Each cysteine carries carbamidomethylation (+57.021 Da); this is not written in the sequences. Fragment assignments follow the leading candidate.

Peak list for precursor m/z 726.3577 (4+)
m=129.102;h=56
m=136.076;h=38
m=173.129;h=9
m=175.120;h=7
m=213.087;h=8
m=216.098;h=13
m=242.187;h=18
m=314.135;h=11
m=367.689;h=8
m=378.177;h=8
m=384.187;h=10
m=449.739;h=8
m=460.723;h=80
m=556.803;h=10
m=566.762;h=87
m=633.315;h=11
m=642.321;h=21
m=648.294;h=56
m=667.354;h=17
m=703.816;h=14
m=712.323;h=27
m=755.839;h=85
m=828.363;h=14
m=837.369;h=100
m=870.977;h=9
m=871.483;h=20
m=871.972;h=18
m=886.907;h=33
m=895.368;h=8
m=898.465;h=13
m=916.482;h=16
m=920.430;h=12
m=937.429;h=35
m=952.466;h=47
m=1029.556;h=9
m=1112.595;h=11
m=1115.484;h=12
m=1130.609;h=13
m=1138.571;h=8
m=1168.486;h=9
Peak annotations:
immonium Y	136.08
y1+	175.12
internal PD	213.09
internal SQ	216.10
b2+	242.19
internal PDT	314.14
y7++	367.69
y11+++	378.18
b8-H2O++	449.74
y9++	460.72
b10-H2O++	556.80
y11++	566.76
y12++	648.29
y13-NH3++	703.82
y13++	712.32
y14++	755.84
y15-H2O++	828.36
y15++	837.37
y16++	886.91
b8-H2O+	898.47
b8+	916.48
y9+	920.43
y17++	937.43
b9+	1029.56
b10-H2O+	1112.60
y11-NH3+	1115.48
b10+	1130.61
Putative peptide: LKPDTPYTITVYSQYPDGEGGRMTGR
ID confidence: 0.90
Modified residues: none
Calculated mass: 2901.3967 Da
Intensity explained: 75%
Bonds covered: 12 of 25
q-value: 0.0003
Protein match: Collagen alpha-1(XII) chain (Col12a1, Q60847)
Precursor neutral mass: 2901.402 Da
Order not shown by the fragments: L1-K2, P3-T8, P16-D17, G18-E19, G20-G25

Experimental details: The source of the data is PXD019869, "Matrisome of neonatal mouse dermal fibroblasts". In terms of species, the sample is from Mus musculus. Sample details: material: extracellular matrix deposited by neonatal dermal fibroblasts; genotype: wild type; extract: decellularized matrix, urea solubilized, deglycosylated, Lys-C/trypsin digest. The sample was digested using trypsin. Spectra from LTQ Orbitrap Velos.